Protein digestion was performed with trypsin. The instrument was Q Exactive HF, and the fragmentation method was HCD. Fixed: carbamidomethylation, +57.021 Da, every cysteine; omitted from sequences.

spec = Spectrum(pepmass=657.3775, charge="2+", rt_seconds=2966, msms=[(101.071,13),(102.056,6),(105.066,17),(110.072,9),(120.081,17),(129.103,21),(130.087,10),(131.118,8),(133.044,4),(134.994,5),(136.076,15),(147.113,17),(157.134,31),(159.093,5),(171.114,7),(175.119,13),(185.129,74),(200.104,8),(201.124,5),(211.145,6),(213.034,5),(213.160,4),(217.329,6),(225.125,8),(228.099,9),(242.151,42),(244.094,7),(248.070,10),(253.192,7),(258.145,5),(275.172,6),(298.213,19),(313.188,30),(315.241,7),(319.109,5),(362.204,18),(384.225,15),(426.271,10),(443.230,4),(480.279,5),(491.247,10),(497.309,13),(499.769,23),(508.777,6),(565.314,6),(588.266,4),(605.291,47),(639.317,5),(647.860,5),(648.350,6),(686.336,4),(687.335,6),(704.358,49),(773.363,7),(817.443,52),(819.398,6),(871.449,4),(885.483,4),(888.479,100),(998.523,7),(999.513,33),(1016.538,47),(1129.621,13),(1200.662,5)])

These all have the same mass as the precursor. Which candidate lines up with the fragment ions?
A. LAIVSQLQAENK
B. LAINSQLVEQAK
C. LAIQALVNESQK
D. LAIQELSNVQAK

Option C, LAIQALVNESQK. Matched ions (b and y): 8 for A, 8 for B, 17 for C and 10 for D.

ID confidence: almost certain
Assignments: 101.071 (imm. Q); 102.056 (imm. E); 129.103 (y1-H2O); 130.087 (y1-NH3); 147.113 (y1); 157.134 (a2); 185.129 (b2); 200.104 (internal QA); 213.160 (internal LV); 242.151 (internal IQ); 244.094 (internal NE); 258.145 (y2-NH3); 275.172 (y2); 298.213 (b3); 313.188 (internal AIQ); 362.204 (y3); 384.225 (internal AIQA); 426.271 (b4); 480.279 (b5-NH3); 491.247 (y4); 497.309 (b5); 499.769 (y9-H2O²⁺); 508.777 (y9²⁺); 565.314 (y10²⁺); 588.266 (y5-NH3); 605.291 (y5); 687.335 (y6-NH3); 704.358 (y6); 817.443 (y7); 871.449 (y8-NH3); 888.479 (y8); 998.523 (y9-H2O); 999.513 (y9-NH3); 1016.538 (y9); 1129.621 (y10); 1200.662 (y11)